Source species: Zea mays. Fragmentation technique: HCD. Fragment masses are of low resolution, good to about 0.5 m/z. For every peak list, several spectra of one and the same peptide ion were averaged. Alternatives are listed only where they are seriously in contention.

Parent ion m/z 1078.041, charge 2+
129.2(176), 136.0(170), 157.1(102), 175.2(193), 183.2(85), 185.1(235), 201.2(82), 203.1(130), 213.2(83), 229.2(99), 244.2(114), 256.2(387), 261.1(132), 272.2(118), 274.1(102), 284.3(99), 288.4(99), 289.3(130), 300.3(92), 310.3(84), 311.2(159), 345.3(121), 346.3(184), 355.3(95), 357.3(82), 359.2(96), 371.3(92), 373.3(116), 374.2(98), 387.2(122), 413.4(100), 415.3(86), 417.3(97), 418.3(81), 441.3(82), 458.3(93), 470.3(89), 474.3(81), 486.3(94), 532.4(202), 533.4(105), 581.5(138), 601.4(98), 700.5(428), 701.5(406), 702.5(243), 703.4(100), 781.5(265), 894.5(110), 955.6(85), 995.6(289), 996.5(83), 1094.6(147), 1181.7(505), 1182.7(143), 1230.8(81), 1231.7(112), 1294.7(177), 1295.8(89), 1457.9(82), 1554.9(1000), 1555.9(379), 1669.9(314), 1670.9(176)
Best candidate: LAAMVDPYLSVTIAEYEGGR
Estimated confidence: secure, 99%
Next best: -
Elemental formula: C96H151N23O31S
Cleavages seen: 16 of 19
Order not fixed by the main ion series: L1-A2, A14-E15
Explained peaks:
- imm Y, 136.0
- y1, 175.2
- b2, 185.1
- b3, 256.2
- y3-NH3, 272.2
- y3, 289.3
- a4, 359.2
- b4, 387.2
- y4, 418.3
- a5, 458.3
- b5, 486.3
- y5, 581.5
- b6, 601.4
- y7, 781.5
- y8, 894.5
- y9, 995.6
- y9 isotope, 996.5
- y10, 1094.6
- y11, 1181.7
- y11 isotope, 1182.7
- y12, 1294.7
- y12 isotope, 1295.8
- y13, 1457.9
- y14, 1554.9
- y14 isotope, 1555.9
- y15, 1669.9
- y15 isotope, 1670.9